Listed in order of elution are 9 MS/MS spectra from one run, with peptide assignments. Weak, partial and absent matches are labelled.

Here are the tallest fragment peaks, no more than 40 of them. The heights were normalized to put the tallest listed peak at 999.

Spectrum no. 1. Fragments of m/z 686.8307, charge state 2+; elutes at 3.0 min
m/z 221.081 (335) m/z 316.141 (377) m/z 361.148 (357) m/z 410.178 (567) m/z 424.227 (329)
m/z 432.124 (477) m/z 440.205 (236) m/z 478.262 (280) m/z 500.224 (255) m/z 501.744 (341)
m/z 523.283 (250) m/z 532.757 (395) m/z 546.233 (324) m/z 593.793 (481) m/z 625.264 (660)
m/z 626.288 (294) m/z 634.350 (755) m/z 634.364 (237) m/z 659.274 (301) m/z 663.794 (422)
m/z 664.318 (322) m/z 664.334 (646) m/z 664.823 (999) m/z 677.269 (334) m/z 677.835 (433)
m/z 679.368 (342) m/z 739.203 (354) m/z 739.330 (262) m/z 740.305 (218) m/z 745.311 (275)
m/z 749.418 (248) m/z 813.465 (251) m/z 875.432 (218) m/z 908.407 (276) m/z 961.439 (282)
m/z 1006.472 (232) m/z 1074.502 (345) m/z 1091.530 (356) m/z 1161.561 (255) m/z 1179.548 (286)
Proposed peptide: H[+57.0215]SNQTNPAVGYK
Assignment confidence: 25%
Close rivals: [+57.0215]-HSNQTNPAVGYK, 5%
The peaks do not settle the modification site.
Neutral mass: 1371.647 Da
Matched peaks (top candidate): 634.350 is y6, 1091.530 is y10, 625.264 is b5, 1006.472 is b9, 1074.502 is y10-NH3, 1161.561 is y11-NH3, 361.148 is b6-H2O++, 410.178 is b7-NH3++, 677.835 is prec-H2O++

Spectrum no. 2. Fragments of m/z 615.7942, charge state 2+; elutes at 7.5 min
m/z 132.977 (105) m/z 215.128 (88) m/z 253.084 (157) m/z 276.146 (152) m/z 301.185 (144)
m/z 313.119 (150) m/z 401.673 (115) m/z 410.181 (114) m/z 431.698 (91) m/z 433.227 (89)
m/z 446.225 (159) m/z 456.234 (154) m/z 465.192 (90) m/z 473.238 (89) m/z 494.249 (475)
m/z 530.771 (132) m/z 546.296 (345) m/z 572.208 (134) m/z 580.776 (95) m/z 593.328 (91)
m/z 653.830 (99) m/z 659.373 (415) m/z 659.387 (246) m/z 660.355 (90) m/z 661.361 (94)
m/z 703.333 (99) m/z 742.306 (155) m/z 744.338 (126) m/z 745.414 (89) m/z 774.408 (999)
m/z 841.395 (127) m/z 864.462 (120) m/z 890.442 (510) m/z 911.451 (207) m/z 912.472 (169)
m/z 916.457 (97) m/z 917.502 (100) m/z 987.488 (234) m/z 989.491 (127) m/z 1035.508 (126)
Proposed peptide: [+57.0215]-DFHDLGVNTR
Assignment confidence: 45%
Close rivals: D[+57.0215]FHDLGVNTR, 20%
The peaks do not settle the modification site.
Neutral mass: 1229.574 Da
Matched peaks (top candidate): 546.296 is y5, 659.387 is y6 +L, 774.408 is y7 +D, 456.234 is y8++ +H, 572.208 is b4, 742.306 is b6 +LG, 841.395 is b7 +V

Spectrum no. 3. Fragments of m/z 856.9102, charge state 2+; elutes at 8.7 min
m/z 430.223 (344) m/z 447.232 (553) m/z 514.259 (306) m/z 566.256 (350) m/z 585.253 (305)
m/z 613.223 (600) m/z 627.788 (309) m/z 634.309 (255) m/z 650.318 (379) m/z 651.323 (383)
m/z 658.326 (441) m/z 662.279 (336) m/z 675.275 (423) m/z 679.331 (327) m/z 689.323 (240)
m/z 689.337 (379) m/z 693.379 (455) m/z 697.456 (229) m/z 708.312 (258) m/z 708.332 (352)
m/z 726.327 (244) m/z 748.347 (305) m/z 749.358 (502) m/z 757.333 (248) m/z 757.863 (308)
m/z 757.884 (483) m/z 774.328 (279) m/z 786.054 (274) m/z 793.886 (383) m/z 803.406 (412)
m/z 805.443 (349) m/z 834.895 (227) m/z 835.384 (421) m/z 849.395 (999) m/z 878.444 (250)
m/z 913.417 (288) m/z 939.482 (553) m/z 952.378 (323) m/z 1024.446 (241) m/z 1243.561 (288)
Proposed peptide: [+57.0215]-AAVDTC[+57.0215]VHLNQWNK
Assignment confidence: 30%
Close rivals: AAVD[+57.0215]TC[+57.0215]VHLNQWNK, 5%
The peaks do not settle the modification site.
Neutral mass: 1711.806 Da
Matched peaks (top candidate): 447.232 is y3 +WNK, 689.337 is y5 +NQ, 939.482 is y7 +HL, 650.318 is y10++ +TC[+57.0215]V, 675.275 is b6

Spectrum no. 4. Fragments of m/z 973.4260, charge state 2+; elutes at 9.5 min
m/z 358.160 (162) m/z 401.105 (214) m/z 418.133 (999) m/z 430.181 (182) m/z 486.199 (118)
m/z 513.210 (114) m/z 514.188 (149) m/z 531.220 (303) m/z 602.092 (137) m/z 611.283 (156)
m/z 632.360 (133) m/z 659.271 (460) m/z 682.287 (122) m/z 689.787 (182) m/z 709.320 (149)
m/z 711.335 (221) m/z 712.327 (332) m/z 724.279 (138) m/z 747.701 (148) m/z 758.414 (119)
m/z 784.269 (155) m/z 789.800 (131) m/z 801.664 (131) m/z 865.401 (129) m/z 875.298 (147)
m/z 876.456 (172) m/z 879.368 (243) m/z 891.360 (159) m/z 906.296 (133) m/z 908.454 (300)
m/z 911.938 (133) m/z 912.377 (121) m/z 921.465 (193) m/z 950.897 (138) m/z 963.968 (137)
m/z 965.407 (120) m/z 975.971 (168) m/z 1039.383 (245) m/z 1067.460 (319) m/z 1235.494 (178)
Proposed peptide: [+57.0215]-C[+57.0215]AELQGYC[+57.0215]PVTYQDGK
Assignment confidence: 40%
Neutral mass: 1944.837 Da
Matched peaks: 711.335 is y6, 1067.460 is y9 +C[+57.0215]PV, 418.133 is b3 +[+57.0215]-C[+57.0215]AE, 531.220 is b4 +L, 659.271 is b5 +Q, 879.368 is b7 +GY, 1039.383 is b8 +C[+57.0215], 1235.494 is b10 +PV, 430.181 is y4-NH3, 513.210 is b4-H2O

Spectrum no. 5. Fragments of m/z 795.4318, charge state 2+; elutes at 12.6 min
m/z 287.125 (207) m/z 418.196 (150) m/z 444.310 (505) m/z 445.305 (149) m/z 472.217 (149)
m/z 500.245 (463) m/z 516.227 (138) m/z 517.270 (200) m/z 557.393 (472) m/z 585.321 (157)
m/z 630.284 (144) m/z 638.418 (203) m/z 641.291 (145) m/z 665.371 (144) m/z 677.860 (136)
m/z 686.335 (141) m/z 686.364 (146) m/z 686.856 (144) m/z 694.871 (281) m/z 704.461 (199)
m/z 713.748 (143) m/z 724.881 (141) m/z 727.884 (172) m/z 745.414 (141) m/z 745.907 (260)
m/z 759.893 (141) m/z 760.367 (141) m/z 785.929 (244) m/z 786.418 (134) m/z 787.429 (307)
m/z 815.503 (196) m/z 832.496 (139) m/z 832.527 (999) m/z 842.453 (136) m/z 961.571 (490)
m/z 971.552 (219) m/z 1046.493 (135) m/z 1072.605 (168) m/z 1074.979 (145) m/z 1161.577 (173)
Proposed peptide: VTGQNQEQFLLLAK with an M+1 precursor
Assignment confidence: 50%
Close rivals: VTGQN[+0.9840]QEQFLLLAK, 15%; VTGQ[+0.9840]NQEQFLLLAK, 15%; VTGQNQ[+0.9840]EQFLLLAK, 5%
Neutral mass: 1588.849 Da (M+1 peak)
Matched peaks (top candidate): 444.310 is y4, 557.393 is y5 +L, 704.461 is y6 +F, 832.527 is y7 +Q, 961.571 is y8 +E, 694.871 is y12++, 745.414 is y13++ +T, 500.245 is b5, 815.503 is y7-NH3, 1072.605 is y9-NH3, 686.364 is y12-NH3++, 785.929 is prec-H2O++, 786.418 is prec-NH3++

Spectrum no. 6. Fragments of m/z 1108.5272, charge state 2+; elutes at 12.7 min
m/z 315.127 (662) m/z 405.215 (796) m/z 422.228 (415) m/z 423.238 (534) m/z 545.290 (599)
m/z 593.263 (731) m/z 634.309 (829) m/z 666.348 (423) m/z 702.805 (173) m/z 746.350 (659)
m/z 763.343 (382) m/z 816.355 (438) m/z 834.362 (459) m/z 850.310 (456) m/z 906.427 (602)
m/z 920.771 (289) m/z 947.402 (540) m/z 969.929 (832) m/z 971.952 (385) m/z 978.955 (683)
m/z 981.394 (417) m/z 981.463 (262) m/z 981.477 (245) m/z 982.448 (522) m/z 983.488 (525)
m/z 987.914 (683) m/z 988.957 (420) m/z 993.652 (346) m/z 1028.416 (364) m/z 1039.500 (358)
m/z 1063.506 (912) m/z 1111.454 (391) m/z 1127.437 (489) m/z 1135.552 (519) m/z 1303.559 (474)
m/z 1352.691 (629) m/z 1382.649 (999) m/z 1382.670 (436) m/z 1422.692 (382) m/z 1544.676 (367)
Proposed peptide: [+57.0215]-ALYQTEAFTADFQQPTEAK
Assignment confidence: 40%
Neutral mass: 2215.040 Da
Matched peaks: 545.290 is y5, 1063.506 is y9, 1382.649 is y12 +FTA, 906.427 is y16++, 405.215 is b3 +[+57.0215]-ALY, 634.309 is b5 +QT, 981.463 is b8 +EAF, 978.955 is y17-H2O++, 746.350 is b6-NH3, 1135.552 is b10-H2O

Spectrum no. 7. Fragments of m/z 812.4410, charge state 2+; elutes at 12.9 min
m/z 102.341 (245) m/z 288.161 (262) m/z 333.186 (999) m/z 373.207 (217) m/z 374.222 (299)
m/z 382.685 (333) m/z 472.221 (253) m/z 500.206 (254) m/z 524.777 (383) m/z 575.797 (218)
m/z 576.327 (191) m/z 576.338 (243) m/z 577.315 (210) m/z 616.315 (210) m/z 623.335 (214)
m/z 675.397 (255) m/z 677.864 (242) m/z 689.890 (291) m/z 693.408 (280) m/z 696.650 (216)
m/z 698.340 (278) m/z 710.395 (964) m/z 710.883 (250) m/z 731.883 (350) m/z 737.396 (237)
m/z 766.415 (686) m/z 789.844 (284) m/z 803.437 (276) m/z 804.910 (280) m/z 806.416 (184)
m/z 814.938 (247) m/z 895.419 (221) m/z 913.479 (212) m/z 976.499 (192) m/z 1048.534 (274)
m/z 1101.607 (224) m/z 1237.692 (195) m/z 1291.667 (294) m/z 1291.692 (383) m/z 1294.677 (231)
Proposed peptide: [+57.0215]-FKGPFTDVVTTNLK
Assignment confidence: 30%
Neutral mass: 1622.867 Da
Matched peaks: 576.338 is y5, 675.397 is y6 +V, 1291.692 is y12, 710.395 is y13++ +K, 333.186 is b2 +[+57.0215]-FK, 1048.534 is b9, 524.777 is b9++, 616.315 is b5-H2O, 803.437 is prec-H2O++

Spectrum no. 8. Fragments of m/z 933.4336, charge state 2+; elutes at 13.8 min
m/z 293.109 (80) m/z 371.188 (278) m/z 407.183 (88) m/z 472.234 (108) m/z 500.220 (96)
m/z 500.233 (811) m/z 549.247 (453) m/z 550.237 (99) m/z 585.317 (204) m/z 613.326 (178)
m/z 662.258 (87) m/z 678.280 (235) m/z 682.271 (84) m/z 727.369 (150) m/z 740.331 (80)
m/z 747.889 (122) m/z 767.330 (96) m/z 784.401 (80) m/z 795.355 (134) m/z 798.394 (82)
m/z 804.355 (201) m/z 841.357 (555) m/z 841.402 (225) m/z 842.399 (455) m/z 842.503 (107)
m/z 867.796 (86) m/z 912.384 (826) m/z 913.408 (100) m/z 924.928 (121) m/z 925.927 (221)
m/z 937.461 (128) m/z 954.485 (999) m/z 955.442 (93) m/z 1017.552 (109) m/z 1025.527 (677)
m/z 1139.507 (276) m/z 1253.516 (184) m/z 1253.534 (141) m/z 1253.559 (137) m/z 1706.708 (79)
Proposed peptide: [+57.0215]-IAEEINNIAYEMENR
Assignment confidence: 70%
Neutral mass: 1864.853 Da
Matched peaks: 549.247 is y4, 678.280 is y5 +E, 841.357 is y6 +Y, 912.384 is y7 +A, 1139.507 is y9 +NI, 1253.559 is y10 +N, 371.188 is b3 +[+57.0215]-IAE, 500.233 is b4 +E, 613.326 is b5 +I, 727.369 is b6 +N, 841.402 is b7 +N, 954.485 is b8 +I, 1025.527 is b9 +A, 804.355 is y13-NH3++, 937.461 is b8-NH3, 924.928 is prec-NH3++

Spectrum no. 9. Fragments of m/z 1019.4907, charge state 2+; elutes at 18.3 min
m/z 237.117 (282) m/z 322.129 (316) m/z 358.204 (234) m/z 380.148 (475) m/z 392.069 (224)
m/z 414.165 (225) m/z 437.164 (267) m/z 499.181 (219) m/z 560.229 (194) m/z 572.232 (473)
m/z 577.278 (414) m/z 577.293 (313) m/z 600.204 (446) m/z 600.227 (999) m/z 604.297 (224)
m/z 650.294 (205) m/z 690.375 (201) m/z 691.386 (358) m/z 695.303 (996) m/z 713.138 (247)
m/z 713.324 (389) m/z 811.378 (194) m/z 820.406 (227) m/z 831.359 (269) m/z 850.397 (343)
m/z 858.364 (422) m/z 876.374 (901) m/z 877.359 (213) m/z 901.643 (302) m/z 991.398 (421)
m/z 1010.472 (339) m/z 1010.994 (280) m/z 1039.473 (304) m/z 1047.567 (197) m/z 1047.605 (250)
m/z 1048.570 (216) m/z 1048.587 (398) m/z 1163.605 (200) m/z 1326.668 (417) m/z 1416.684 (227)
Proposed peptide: [+57.0215]-TYDYLYDPLFIVSSER
Assignment confidence: 40%
Neutral mass: 2036.967 Da
Matched peaks: 577.293 is y5, 690.375 is y6 +I, 437.164 is b3 +[+57.0215]-TYD, 600.227 is b4 +Y, 876.374 is b6 +LY, 991.398 is b7 +D, 695.303 is b5-H2O, 858.364 is b6-H2O, 572.232 is a4

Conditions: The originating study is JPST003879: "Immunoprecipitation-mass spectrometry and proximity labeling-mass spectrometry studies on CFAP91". The sample comes from Mus musculus. The study asks which proteins interact with or lie close to the radial spoke 3 protein CFAP91 in mouse testis and sperm. Testis lysates from wild-type mice and from Cfap91 knockout mice rescued with a CFAP91-BioID2-3xFLAG transgene were immunoprecipitated with anti-FLAG. Sperm from the same genotypes were biotin-labelled and streptavidin pull-downs were analysed by LC-MS/MS. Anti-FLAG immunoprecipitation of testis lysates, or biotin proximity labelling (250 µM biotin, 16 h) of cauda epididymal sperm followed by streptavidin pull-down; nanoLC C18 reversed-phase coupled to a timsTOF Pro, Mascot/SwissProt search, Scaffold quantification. Conditions of this sample: method: nanoLC-MS/MS, timsTOF Pro. Protease for the digest: trypsin.